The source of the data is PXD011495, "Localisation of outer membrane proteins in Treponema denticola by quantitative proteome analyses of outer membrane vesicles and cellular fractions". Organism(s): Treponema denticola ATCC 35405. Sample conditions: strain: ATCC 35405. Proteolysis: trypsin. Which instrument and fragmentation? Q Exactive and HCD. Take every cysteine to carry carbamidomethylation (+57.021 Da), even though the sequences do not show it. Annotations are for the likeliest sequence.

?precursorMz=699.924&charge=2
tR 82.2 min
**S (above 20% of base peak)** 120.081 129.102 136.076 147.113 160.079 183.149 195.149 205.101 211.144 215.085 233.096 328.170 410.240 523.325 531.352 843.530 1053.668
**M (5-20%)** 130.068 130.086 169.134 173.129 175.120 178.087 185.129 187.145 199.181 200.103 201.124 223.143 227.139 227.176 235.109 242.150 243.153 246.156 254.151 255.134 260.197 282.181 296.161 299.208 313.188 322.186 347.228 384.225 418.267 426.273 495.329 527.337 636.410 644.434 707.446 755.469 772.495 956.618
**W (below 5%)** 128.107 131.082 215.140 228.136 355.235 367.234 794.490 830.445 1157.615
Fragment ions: 147.11 [y(1) +K]; 260.20 [y(2) +L]; 347.23 [y(3) +S]; 418.27 [y(4) +A]; 531.35 [y(5) +L]; 644.43 [y(6) +I]; 772.50 [y(7) +Q]; 843.53 [y(8) +A]; 956.62 [y(9) +I]; 1053.67 [y(10) +P]; 527.34 [y(10)++]; 233.10 [b(2) +MT]; 129.10 [y(1)-H2O]; 130.09 [y(1)-NH3]; 755.47 [y(7)-NH3]; 215.09 [b(2)-H2O]; 328.17 [b(3)-H2O]; 205.10 [a(2)]; 173.13 [internal SL-CO]; 183.15 [internal LP-CO]; 185.13 [internal IA]; 187.15 [internal TL-CO]; 199.18 [internal IL-CO]; 200.10 [internal AQ]; 201.12 [internal SL]; 211.14 [internal LP]; 215.14 [internal TL]; 227.18 [internal IL]; 242.15 [internal QI]; 282.18 [internal PIA]; 313.19 [internal IAQ]; 355.24 [internal QIL]; 410.24 [internal PIAQ]; 426.27 [internal IAQI]; 523.33 [internal PIAQI]; 636.41 [internal PIAQIL]
Peptide candidates:
#1 MTLPIAQILASLK (0.99)
PTMs: none
Explained intensity: 74%
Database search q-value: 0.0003
Protein: Cytidylyltransferase domain protein (TDE_1917, Q73LE8)
Protein positions: 419-431
Protein's organism: Treponema denticola
Precursor neutral mass: 1397.833 Da
Residues the ladder does not order: M1-T2